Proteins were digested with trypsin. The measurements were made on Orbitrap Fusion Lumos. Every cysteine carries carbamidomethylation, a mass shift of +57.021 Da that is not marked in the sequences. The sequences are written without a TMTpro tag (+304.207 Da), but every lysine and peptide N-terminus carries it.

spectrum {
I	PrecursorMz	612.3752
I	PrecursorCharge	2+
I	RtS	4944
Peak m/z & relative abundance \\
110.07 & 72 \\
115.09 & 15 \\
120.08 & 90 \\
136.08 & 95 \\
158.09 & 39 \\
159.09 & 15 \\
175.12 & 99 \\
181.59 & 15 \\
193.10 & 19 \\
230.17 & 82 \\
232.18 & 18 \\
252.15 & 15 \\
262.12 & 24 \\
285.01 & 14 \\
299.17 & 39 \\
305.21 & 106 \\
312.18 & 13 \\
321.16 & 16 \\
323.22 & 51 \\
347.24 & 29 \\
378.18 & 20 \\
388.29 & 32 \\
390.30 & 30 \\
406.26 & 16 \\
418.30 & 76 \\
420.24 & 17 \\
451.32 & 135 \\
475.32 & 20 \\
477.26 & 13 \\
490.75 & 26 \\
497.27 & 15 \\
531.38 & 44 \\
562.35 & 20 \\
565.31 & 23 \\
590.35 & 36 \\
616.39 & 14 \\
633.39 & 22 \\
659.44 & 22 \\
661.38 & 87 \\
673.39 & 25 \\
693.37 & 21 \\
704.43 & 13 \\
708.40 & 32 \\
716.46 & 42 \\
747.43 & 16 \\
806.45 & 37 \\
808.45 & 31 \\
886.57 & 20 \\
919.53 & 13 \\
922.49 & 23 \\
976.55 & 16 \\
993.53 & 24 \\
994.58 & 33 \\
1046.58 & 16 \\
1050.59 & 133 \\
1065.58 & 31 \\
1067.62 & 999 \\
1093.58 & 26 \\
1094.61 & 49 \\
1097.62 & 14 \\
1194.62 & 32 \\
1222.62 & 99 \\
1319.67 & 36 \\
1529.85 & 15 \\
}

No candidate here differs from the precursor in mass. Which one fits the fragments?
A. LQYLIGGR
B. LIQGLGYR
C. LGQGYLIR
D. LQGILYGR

B, sequence LIQGLGYR.

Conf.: 0.99
Fragment assignments:
136.08 → Y immonium
158.09 → y1-NH3
175.12 → y1
305.21 → intact tag
321.16 → y2-NH3
378.18 → y3-NH3
390.30 → a1
418.30 → b1
531.38 → b2
565.31 → y5
659.44 → b3
693.37 → y6
716.46 → b4
806.45 → y7
886.57 → b6